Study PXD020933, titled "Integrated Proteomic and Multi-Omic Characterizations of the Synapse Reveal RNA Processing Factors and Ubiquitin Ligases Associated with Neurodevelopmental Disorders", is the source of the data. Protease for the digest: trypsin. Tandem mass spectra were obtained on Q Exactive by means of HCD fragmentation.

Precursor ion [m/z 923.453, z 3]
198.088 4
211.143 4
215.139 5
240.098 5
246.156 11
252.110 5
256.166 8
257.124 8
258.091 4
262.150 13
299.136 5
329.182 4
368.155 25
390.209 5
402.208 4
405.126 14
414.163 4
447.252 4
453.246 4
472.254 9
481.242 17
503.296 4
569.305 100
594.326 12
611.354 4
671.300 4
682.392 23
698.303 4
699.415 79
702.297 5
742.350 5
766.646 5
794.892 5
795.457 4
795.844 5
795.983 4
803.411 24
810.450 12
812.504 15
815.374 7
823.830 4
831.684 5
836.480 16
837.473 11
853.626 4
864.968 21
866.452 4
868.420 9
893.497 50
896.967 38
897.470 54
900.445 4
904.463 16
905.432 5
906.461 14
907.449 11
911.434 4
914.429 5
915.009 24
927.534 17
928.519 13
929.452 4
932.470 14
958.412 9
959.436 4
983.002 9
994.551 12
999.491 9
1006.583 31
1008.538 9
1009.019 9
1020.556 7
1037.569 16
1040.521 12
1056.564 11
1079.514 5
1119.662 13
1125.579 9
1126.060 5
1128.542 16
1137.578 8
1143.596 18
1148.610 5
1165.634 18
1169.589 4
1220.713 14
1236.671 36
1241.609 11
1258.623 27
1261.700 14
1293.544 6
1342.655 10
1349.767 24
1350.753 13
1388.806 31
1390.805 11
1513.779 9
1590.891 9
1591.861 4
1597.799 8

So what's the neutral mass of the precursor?
The expression (m/z − 1.00728) × 3 evaluates to 2767.337 Da.

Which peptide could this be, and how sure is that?
GASTDSGIDTAPC[Carbamidomethyl]M[Oxidation]PATILGPVHLAGSR
Reliability: 0.99

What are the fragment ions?
* 198.088 = b3-H2O
* 262.150 = y2
* 299.136 = b4-H2O
* 329.182 = int. LAGS
* 390.209 = y4
* 405.126 = int. PC[Carbamidomethyl]M[Oxidation]
* 414.163 = b5-H2O
* 447.252 = y9++
* 503.296 = y5
* 671.300 = b8-H2O
* 836.480 = y8
* 864.968 = y17-CH4SO++
* 893.497 = y9
* 896.967 = y17++
* 897.470 = y17++ isotope
* 932.470 = y18++
* 958.412 = b11-H2O
* 983.002 = y19++
* 1006.583 = y10
* 1040.521 = y20++
* 1119.662 = y11
* 1125.579 = y22++
* 1220.713 = y12
* 1388.806 = y14

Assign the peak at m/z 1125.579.
The ion y22++ accounts for m/z 1125.579: the last 22 residues (GIDTAPCMPATILGPVHLAGSR), charge 2+.

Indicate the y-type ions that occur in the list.
y2, y4, y5, y8, y9, y10, y11, y12, y14, y17, y18, y19, y20 and y22.